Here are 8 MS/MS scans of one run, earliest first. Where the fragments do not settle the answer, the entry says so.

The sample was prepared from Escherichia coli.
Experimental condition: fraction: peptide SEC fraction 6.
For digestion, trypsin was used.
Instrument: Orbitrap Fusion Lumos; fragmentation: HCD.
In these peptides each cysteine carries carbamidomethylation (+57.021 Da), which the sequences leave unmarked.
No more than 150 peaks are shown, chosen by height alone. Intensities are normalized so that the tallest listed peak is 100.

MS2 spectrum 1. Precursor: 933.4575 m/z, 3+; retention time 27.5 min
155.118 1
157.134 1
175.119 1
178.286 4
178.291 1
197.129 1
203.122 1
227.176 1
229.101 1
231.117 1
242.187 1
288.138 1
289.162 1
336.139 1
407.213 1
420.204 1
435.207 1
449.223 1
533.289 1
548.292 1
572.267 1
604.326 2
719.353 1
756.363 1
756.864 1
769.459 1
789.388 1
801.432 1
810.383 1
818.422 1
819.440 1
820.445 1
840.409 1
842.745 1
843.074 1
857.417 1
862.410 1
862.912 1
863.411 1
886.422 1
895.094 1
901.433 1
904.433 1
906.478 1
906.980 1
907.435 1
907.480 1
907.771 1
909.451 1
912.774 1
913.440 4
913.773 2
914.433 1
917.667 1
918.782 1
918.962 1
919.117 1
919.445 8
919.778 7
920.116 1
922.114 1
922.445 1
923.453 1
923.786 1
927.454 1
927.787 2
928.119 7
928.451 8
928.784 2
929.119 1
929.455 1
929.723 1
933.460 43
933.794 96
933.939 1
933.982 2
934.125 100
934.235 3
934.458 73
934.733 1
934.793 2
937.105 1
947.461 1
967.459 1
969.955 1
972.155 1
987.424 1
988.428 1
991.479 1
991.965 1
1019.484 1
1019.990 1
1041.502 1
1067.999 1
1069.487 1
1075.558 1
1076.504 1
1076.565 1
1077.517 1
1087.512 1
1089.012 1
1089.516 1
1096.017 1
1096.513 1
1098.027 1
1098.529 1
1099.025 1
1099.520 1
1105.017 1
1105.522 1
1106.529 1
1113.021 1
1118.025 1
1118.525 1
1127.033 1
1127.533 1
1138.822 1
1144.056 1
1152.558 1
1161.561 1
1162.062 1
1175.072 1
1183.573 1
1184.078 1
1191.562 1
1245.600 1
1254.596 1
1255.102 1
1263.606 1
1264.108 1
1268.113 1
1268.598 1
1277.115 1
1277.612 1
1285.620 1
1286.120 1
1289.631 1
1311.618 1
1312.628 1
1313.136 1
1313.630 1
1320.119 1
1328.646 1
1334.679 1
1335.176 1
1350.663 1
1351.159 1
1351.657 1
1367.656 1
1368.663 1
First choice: VMGFIGGTSDRPAPISDKEVDAIMNR with a sodium ion in place of a proton (+21.982 Da); the site is not settled
ID confidence: probable
Explained peaks: y(1) (175.119), y(2) (289.162), y(3) (420.204), y(4) (533.289), y(5) (604.326), y(6) (719.353), y(7) (818.422), y(8) (947.461), y(9) (1075.558), y(16)^2 (906.478), b(2) (231.117), b(3) (288.138), b(4) (435.207), b(5) (548.292), b(10) (987.424), b(11)^2 (572.267), b(13) (1311.618), b(17)^2 (862.410), b(21)^2 (1098.027), b(25)^2 (1312.628), b(21)-H2O^2 (1089.012), a(2) (203.122), a(4) (407.213), prec-H2O^3 (927.454), prec-NH3^3 (927.787), prec^3 (933.460), MGF internal (336.139), MGFI internal (449.223), b(17)^2+i (862.912), b(17)^2+2i (863.411), y(16)^2+i (906.980), y(16)^2+2i (907.480), prec-NH3^3+i (928.119), prec-NH3^3+2i (928.451), prec-NH3^3+3i (928.784), prec^3+i (933.794), prec^3+2i (934.125), prec^3+3i (934.458), b(10)+i (988.428), y(9)+i (1076.565), b(21)-H2O^2+i (1089.516), b(21)^2+i (1098.529), b(21)^2+2i (1099.025), b(21)^2+3i (1099.520), b(25)^2+i (1313.136), b(25)^2+2i (1313.630)

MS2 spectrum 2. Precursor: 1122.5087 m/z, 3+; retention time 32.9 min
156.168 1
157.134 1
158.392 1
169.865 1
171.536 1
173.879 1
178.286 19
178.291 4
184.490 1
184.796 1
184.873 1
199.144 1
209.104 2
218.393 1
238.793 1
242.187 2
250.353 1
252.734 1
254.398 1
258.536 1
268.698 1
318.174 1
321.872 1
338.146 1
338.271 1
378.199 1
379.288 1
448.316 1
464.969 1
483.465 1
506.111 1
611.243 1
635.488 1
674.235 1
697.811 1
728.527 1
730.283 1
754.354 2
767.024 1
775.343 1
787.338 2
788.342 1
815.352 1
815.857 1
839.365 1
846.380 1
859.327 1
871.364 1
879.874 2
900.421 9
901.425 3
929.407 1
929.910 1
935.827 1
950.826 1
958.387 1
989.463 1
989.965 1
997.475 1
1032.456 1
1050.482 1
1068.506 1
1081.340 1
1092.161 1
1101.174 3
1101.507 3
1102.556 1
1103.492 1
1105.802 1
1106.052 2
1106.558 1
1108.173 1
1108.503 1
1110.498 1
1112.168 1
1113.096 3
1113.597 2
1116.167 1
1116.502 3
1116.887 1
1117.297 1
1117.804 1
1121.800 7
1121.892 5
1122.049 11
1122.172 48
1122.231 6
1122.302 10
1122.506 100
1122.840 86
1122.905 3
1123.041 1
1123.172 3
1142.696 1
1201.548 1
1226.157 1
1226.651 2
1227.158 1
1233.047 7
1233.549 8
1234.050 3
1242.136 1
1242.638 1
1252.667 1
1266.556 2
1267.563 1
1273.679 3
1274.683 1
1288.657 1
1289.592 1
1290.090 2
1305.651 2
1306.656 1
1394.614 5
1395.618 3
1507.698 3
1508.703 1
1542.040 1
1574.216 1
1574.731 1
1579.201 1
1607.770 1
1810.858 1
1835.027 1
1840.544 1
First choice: AHEGSTGFIPAGM[+15.9949]DGNAEVIGAYAWAHEMSSGK isolated at M+1
ID confidence: confident
Mods: oxidation on M13; Calculated mass: 3363.4925 Da; Residues whose order the peaks leave open: A1-H2, G4-F8, G12-D14, G15-A17, G21-A22, H27-M29, S30-K33
Explained peaks: y(4) (378.199), y(7) (775.343), y(8) (846.380), y(9) (1032.456), y(10) (1103.492), y(11) (1266.556), y(13) (1394.614), y(13)^2 (697.811), y(14) (1507.698), y(14)^2 (754.354), y(19)^2 (989.463), y(24)^2 (1233.047), y(25)^2 (1289.592), b(2) (209.104), b(3) (338.146), b(8) (787.338), b(9) (900.421), b(10) (997.475), b(11) (1068.506), b(17)^2 (815.352), b(18)^2 (879.874), b(19)^2 (929.407), b(18)-NH3^2 (871.364), prec-H2O^3 (1116.167), prec-NH3^3 (1116.502), prec^3 (1122.172), b(8)+i (788.342), b(17)^2+i (815.857), b(9)+i (901.425), b(19)^2+i (929.910), y(19)^2+i (989.965), prec^3+i (1122.506), prec^3+2i (1122.840), prec^3+3i (1123.172), y(24)^2+i (1233.549), y(24)^2+2i (1234.050), y(11)+i (1267.563), y(25)^2+i (1290.090), y(13)+i (1395.618), y(14)+i (1508.703)

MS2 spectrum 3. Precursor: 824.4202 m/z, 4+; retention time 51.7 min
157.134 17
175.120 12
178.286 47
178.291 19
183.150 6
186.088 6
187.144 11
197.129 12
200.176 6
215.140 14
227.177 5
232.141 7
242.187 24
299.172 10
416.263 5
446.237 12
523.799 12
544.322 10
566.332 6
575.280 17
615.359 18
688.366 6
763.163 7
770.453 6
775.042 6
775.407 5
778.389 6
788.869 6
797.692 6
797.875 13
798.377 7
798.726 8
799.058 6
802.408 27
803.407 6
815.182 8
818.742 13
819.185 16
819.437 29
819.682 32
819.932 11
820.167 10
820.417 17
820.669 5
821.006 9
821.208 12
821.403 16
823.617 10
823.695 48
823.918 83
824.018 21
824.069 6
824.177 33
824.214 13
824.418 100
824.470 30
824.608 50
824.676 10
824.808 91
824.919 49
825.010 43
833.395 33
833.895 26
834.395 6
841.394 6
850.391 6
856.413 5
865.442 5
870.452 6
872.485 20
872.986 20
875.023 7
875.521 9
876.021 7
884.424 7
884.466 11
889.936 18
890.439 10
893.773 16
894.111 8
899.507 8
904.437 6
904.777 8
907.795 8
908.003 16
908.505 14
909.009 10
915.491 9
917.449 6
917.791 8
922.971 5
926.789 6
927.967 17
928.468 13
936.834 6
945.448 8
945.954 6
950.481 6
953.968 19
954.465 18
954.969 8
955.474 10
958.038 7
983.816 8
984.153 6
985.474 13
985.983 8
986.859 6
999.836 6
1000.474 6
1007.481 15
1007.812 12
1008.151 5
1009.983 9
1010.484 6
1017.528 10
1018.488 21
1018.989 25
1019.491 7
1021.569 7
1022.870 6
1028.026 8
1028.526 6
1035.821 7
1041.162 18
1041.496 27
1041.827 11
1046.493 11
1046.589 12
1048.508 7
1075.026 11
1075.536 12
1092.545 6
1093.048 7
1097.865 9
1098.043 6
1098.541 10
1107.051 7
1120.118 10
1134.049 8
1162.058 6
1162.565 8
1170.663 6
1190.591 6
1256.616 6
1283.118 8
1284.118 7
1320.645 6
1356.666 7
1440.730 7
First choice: unknown

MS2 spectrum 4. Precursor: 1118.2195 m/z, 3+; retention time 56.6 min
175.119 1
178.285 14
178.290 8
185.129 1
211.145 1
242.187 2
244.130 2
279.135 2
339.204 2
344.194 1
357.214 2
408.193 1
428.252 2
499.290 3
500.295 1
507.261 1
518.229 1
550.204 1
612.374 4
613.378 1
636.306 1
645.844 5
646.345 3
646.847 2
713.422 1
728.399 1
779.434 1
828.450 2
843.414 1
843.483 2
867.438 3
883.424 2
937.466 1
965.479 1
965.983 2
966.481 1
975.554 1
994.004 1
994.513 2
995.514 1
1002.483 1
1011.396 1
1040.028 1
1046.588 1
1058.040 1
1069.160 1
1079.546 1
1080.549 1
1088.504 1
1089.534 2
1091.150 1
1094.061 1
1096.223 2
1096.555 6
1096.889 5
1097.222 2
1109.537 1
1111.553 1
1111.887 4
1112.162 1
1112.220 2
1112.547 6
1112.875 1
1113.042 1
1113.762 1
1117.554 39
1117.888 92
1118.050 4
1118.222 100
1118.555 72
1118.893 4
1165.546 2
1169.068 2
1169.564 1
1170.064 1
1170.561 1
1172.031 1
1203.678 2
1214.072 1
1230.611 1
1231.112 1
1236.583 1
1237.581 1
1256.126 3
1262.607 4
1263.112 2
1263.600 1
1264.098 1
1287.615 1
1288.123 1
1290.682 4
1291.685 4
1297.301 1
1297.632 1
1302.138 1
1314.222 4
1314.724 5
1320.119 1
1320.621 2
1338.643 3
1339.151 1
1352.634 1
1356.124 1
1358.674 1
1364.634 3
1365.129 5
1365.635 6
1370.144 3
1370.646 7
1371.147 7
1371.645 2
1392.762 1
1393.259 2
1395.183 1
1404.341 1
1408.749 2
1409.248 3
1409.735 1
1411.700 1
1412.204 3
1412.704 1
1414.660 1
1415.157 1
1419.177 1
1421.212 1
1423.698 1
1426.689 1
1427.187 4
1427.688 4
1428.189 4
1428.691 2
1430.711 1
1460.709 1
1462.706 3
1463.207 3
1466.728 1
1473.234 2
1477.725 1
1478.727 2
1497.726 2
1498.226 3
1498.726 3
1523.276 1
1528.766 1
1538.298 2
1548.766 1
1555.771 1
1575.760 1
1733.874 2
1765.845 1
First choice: DKLAAITDWTAENVHHAIQATADELEVGM[+15.9949]GK isolated at M+2
ID confidence: confident
Mods: oxidation on M29; Calculated mass: 3349.6249 Da; Residues whose order the peaks leave open: D1-K2, T10-V14, T21-L25, G28-K31
Explained peaks: y(4) (408.193), y(5) (507.261), y(6) (636.306), y(11) (1165.546), y(12) (1236.583), y(13) (1364.634), y(14) (1477.725), y(15) (1548.766), y(16)^2 (843.414), y(22)^2 (1169.068), y(25)^2 (1370.144), y(26)^2 (1426.689), y(28)^2 (1497.726), b(2) (244.130), b(3) (357.214), b(4) (428.252), b(5) (499.290), b(6) (612.374), b(7) (713.422), b(8) (828.450), b(14) (1528.766), b(17)^2 (937.466), b(18)^2 (994.004), b(19)^2 (1058.040), y(4)-CH4SO (344.194), y(14)-NH3 (1460.709), y(21)-H2O^2 (1109.537), b(3)-H2O (339.204), b(13)-H2O (1411.700), prec-CH4SO^3 (1096.223), prec-H2O^3 (1111.553), prec-NH3^3 (1111.887), prec^3 (1117.554), b(5)+i (500.295), b(6)+i (613.378), b(18)^2+i (994.513), prec-CH4SO^3+i (1096.555), prec-CH4SO^3+2i (1096.889), prec-CH4SO^3+3i (1097.222), prec-NH3^3+i (1112.220), prec-NH3^3+2i (1112.547), prec-NH3^3+3i (1112.875), prec^3+i (1117.888), prec^3+2i (1118.222), prec^3+3i (1118.555), y(22)^2+i (1169.564), y(22)^2+2i (1170.064), y(22)^2+3i (1170.561), y(12)+i (1237.581), y(13)+i (1365.635), y(25)^2+i (1370.646), y(25)^2+2i (1371.147), y(25)^2+3i (1371.645), b(13)-H2O+i (1412.704), y(26)^2+i (1427.187), y(26)^2+2i (1427.688), y(26)^2+3i (1428.189), y(14)+i (1478.727), y(28)^2+i (1498.226), y(28)^2+2i (1498.726)

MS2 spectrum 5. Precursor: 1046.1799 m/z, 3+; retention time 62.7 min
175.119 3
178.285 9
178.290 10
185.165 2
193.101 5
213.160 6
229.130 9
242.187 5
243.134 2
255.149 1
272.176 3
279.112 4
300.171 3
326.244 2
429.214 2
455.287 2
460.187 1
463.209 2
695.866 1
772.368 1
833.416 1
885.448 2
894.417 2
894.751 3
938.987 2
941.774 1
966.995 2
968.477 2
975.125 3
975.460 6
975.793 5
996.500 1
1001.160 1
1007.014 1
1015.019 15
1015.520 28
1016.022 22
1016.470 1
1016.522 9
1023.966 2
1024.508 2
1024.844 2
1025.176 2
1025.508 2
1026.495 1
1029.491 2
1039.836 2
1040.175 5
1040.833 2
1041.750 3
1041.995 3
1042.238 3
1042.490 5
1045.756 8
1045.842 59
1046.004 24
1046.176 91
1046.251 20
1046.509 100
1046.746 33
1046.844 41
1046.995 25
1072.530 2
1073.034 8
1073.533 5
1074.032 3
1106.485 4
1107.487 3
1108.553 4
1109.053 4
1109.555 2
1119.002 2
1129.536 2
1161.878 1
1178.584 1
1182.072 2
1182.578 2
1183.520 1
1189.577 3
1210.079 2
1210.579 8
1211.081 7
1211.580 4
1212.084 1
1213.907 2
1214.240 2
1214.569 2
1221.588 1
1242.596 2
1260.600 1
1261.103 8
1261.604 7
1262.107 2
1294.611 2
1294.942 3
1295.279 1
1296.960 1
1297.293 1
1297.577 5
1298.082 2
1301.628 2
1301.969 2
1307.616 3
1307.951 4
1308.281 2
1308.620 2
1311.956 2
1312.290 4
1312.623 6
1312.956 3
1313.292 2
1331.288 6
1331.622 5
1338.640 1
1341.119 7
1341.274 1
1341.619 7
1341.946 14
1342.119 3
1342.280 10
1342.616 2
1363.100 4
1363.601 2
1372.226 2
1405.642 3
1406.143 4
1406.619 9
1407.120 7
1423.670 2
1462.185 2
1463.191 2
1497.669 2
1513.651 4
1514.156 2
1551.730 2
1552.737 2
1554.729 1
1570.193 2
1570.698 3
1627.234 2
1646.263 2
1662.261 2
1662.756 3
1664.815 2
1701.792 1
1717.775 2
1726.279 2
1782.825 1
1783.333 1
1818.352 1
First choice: LVIECTGM[+15.9949]ADPGPIIQTFFSHEVLCQR isolated at M+2
ID confidence: likely
Close rivals: LVIECTGM[+15.9949]ADPGPIIQ[+0.9840]TFFSHEVLCQR isolated at M+1, unlikely
The 1 Da shift has two readings: isotope or deamidation.
Explained peaks (first sequence): y(1) (175.119), y(3) (463.209), y(11) (1423.670), y(12) (1551.730), y(13) (1664.815), y(17)^2 (1015.019), y(18)^2 (1072.530), y(21)^2 (1210.079), y(22)^2 (1260.600), b(2) (213.160), b(3) (326.244), b(4) (455.287), b(10) (1106.485), b(10)-CH4SO (1042.490), b(22)-H2O^2 (1221.588), a(2) (185.165), prec-NH3^3 (1039.836), y(17)^2+i (1015.520), y(17)^2+2i (1016.022), y(17)^2+3i (1016.522), prec-NH3^3+i (1040.175), y(18)^2+i (1073.034), y(18)^2+2i (1073.533), y(18)^2+3i (1074.032), b(10)+i (1107.487), y(21)^2+i (1210.579), y(21)^2+2i (1211.081), y(21)^2+3i (1211.580), y(22)^2+i (1261.103), y(22)^2+2i (1261.604), y(22)^2+3i (1262.107), y(12)+i (1552.737)

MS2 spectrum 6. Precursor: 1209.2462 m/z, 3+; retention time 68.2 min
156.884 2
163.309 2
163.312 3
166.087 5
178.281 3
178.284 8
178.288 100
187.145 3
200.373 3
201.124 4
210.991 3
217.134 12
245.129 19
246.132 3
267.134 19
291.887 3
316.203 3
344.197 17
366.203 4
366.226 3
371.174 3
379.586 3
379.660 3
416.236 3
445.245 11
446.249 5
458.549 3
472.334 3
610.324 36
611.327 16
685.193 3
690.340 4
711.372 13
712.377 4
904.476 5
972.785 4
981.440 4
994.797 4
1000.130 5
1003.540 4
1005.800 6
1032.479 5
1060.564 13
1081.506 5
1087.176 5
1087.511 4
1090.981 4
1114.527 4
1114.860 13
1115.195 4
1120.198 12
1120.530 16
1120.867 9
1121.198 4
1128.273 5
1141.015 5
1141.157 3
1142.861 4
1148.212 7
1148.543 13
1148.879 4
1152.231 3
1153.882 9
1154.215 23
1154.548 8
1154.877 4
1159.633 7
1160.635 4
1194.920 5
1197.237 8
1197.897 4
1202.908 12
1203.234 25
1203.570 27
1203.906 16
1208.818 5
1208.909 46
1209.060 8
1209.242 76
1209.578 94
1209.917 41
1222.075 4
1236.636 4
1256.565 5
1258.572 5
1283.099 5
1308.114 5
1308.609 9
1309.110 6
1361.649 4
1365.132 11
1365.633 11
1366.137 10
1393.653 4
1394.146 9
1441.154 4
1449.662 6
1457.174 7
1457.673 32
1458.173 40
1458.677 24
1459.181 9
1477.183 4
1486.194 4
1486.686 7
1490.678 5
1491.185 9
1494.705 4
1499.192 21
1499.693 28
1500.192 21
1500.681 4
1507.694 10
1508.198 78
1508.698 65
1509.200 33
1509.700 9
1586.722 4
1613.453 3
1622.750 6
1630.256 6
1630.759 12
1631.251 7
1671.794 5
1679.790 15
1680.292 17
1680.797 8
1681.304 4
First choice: VLDIGCGWGGLAHYMASNYDVSVVGVTISAEQQK isolated at M+1
ID confidence: possible
Close rivals: VLDIGCGWGGLAHYMASN[+0.9840]YDVSVVGVTISAEQQK, unlikely
The 1 Da shift has two readings: isotope or deamidation.
Explained peaks (first sequence): y(6) (690.340), y(8) (904.476), y(9) (1003.540), y(10) (1060.564), y(11) (1159.633), b(20)^2 (1090.981), b(24)^2 (1283.099), prec-H2O^3 (1202.908), y(11)+i (1160.635), prec-H2O^3+i (1203.234), prec-H2O^3+2i (1203.570), prec-H2O^3+3i (1203.906)

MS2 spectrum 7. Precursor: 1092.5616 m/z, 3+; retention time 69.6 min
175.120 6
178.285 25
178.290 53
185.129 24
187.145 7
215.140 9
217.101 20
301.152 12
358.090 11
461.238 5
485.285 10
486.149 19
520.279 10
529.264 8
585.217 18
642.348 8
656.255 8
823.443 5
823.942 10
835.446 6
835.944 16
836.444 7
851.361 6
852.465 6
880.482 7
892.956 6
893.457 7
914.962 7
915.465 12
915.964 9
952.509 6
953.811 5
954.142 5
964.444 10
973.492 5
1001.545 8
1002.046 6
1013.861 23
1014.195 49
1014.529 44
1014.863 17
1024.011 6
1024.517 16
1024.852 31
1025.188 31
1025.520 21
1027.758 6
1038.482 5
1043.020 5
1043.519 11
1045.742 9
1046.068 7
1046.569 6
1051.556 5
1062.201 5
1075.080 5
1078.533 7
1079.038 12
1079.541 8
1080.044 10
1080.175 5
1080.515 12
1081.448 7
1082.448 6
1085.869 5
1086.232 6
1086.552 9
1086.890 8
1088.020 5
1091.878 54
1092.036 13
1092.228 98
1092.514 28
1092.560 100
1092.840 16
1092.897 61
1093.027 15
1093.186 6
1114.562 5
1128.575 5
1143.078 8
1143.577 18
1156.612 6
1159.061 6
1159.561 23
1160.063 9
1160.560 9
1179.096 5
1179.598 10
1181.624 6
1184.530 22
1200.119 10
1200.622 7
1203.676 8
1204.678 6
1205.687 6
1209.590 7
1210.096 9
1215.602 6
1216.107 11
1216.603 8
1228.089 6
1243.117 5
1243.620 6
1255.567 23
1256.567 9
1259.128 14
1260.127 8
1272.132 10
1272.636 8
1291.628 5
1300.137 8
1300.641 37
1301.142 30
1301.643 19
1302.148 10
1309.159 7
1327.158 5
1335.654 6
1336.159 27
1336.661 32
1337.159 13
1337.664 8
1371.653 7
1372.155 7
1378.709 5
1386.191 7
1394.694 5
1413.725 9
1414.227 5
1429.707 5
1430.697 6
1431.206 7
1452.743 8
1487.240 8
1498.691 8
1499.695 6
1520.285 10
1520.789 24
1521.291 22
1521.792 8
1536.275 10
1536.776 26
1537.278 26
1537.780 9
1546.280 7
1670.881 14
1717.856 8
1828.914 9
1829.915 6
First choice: QPFGLLHGGASVVLAESIGSVAGYLCTEGEQK isolated at M+1
ID confidence: possible
Explained peaks: y(4) (461.238), y(7) (851.361), y(8) (964.444), y(10) (1184.530), y(11) (1255.567), y(14) (1498.691), b(17)-H2O^2 (823.443), b(17)-NH3^2 (823.942), b(18)-NH3^2 (880.482), b(20)-NH3^2 (952.509), b(21)-H2O^2 (1001.545), prec-NH3^3 (1086.552), prec^3 (1092.228), b(21)-H2O^2+i (1002.046), prec-NH3^3+i (1086.890), prec^3+i (1092.560), prec^3+2i (1092.897), y(11)+i (1256.567), y(14)+i (1499.695)

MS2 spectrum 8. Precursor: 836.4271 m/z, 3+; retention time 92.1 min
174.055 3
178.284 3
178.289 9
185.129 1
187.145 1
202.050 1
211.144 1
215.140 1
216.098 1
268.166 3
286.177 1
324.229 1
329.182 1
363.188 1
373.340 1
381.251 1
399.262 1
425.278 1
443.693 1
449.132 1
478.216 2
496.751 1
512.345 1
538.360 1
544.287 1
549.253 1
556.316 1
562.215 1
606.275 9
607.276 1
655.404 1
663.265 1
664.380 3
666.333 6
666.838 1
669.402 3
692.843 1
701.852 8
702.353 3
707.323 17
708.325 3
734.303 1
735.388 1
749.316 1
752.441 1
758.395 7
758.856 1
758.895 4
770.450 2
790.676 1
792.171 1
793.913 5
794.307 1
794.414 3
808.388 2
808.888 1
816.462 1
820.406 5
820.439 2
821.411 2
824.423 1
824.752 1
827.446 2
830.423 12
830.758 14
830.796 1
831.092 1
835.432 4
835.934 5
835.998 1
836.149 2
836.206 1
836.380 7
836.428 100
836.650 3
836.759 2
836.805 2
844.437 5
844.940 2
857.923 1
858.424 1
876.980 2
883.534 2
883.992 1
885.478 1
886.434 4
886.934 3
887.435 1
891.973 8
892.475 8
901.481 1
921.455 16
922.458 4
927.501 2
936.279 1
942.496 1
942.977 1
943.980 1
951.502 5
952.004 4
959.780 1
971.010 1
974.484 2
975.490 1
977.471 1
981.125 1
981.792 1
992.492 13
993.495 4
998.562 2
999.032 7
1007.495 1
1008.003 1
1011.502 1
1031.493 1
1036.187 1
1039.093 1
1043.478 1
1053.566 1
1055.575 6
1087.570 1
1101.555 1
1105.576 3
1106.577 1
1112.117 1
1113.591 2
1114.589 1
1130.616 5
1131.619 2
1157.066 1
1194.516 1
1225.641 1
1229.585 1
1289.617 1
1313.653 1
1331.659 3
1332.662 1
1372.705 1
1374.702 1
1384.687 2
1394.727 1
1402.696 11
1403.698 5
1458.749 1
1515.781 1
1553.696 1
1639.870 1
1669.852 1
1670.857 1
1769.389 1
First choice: LPLTLM[+15.9949]TLDDW[+15.9949]ALATITGADSEK
ID confidence: likely
Explained peaks: y(3) (363.188), y(4) (478.216), y(5) (549.253), y(6) (606.275), y(7) (707.323), y(8) (820.406), y(9) (921.455), y(10) (992.492), y(10)^2 (496.751), y(11) (1105.576), b(2) (211.144), b(3) (324.229), b(4) (425.278), b(5) (538.360), b(11) (1331.659), b(12) (1402.696), b(13) (1515.781), y(10)-H2O (974.484), y(11)-H2O (1087.570), y(11)-H2O^2 (544.287), b(11)-H2O (1313.653), b(12)-H2O (1384.687), b(15)-H2O (1669.852), a(12) (1374.702), prec-H2O^3 (830.423), prec^3 (836.428), AL internal (185.129), LT-CO internal (187.145), LT internal (215.140), LAT-H2O internal (268.166), LAT internal (286.177), LATI internal (399.262), y(6)+i (607.276), y(7)+i (708.325), y(8)+i (821.411), prec-H2O^3+i (830.758), prec-H2O^3+2i (831.092), prec^3+i (836.759), y(9)+i (922.458), y(10)-H2O+i (975.490), y(10)+i (993.495), y(11)+i (1106.577), b(11)+i (1332.662), b(12)+i (1403.698), b(15)-H2O+i (1670.857)